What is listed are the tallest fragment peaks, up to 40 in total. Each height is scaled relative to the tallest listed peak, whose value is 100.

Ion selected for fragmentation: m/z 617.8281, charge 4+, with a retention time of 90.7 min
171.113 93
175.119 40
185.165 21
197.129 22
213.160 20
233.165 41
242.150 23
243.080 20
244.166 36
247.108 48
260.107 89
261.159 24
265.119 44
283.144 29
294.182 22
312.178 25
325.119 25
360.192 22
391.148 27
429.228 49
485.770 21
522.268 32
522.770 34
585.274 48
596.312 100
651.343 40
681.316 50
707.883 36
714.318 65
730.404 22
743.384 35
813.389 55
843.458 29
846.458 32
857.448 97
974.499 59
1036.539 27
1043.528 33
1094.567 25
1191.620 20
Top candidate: VAAPPVELKDQEPPAIVESGEHR (prob. 0.90)
Modified residues: none; Formula: C108H174N30O36; Theoretical neutral mass: 2467.2707 Da; Bonds covered: 9 of 22; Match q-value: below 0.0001; From protein: Synaptonemal complex central element protein 2 (Syce2, Q505B8); Precursor neutral mass: 2467.283 Da
Fragment assignments:
175.119 y1+
312.178 y2+
585.274 y5+
714.318 y6+
813.389 y7+
1094.567 y10+
1191.620 y11+
596.312 y11++
171.113 b2+
242.150 b3+
294.182 int. PPV

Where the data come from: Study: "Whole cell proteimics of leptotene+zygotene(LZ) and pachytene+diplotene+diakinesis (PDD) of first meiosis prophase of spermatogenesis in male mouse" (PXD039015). The sample material stems from Mus musculus. Digestion: trypsin. The mass spectrometer used was Q Exactive Plus, with HCD as the fragmentation method.